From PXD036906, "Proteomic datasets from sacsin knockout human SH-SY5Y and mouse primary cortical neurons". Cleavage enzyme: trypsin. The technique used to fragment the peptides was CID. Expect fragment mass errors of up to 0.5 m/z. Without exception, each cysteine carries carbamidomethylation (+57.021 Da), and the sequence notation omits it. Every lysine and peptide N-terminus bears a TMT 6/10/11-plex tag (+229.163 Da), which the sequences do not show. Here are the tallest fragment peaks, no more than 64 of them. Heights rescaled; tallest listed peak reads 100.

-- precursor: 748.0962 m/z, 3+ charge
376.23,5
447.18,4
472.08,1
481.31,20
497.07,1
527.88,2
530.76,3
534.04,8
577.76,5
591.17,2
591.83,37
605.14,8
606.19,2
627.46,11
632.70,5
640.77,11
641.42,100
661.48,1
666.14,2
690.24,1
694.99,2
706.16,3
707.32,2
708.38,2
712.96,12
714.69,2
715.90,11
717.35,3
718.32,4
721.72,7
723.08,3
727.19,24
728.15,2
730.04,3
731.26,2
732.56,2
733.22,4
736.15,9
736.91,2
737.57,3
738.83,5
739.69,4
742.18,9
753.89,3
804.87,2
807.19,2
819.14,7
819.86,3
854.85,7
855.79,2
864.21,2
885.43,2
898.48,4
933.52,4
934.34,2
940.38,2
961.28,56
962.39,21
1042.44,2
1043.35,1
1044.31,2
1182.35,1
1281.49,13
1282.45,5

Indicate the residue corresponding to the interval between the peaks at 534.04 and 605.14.
Measured gap 71.10 versus residue mass 71.04: a match to alanine (A).

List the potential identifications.
#1 RSPAVSLNQVPGAMASAK, firm

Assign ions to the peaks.
447.18,y2
481.31,y8^2+
530.76,y9^2+
534.04,y3
591.83,b9^2+
605.14,y4
606.19,y4 isotope
641.42,b10^2+
708.38,y12^2+
736.15,y5
742.18,p-H2O^3+
753.89,b13^2+
819.14,b14^2+
854.85,b15^2+
864.21,y7
898.48,b16^2+
940.38,b7
961.28,y8
962.39,y8 isotope
1281.49,b10
1282.45,b10 isotope

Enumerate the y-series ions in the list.
y2, y3, y4, y5, y7, y8, y9 and y12.

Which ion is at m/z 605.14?
Peak at m/z 605.14, assigned y4: the last 4 residues (ASAK), charge 1+.

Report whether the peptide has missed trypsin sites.
The sequence shows 1: after R1.